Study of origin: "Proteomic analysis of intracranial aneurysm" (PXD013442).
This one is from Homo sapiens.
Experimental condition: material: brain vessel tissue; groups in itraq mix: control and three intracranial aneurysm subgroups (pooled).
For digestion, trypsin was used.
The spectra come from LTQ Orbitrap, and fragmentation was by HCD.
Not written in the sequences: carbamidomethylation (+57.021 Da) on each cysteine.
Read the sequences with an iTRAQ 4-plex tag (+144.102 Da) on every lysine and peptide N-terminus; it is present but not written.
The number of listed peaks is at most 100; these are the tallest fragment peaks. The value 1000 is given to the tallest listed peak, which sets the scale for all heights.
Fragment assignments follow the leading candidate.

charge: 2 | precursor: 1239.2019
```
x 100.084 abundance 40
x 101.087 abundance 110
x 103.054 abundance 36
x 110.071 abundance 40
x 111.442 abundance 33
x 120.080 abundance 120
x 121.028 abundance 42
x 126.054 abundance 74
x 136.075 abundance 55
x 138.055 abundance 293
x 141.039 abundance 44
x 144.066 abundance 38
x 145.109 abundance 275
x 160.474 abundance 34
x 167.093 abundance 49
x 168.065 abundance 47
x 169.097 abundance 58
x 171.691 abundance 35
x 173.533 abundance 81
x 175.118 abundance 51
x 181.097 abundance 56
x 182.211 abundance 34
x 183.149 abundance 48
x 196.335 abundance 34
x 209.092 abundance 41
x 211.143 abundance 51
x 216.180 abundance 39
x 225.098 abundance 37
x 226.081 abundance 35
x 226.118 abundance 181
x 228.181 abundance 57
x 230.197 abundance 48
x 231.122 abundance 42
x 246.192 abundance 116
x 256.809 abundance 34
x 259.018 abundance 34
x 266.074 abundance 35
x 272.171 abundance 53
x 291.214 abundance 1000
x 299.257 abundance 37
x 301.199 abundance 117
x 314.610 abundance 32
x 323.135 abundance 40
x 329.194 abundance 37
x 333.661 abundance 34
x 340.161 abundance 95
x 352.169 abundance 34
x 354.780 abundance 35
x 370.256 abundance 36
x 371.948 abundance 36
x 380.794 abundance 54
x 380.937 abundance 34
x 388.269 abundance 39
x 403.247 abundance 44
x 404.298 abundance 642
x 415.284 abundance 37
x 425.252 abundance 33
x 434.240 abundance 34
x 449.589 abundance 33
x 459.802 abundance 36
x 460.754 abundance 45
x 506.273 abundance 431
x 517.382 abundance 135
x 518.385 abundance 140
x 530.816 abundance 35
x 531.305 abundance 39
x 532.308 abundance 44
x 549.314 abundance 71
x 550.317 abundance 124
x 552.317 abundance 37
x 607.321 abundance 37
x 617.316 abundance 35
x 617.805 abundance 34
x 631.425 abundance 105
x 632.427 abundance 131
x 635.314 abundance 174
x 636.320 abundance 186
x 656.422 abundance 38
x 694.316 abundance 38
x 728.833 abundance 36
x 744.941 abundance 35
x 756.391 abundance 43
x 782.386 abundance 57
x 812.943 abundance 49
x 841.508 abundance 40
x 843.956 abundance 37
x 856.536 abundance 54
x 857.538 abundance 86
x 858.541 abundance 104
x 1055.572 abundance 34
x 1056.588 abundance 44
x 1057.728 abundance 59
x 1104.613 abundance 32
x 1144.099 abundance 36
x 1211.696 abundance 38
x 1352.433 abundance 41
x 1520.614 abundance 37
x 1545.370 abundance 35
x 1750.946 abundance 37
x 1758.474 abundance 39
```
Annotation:
| m/z | ion |
|---|---|
| 291.214 | y1 |
| 404.298 | y2 |
| 517.382 | y3 |
| 631.425 | y4 |
| 856.536 | y6 |
| 506.273 | b3 |
| 635.314 | b4 |
| 782.386 | b5 |
| 216.180 | a1 |
| 607.321 | a4 |
| 340.161 | int(PQN) |
| 531.305 | int(EFK-18) |
| 549.314 | int(EFK) |
| 120.080 | immonium F |
| 145.109 | cleaved tag |
Potential peptides:
1) VFDEFKPLVEEPQNLIK - high, 99%
Calculated mass: 2476.3943 Da
Error: -2.0 ppm
Backbone bonds with an ion: 8 of 16
Neutral mass: 2476.389 Da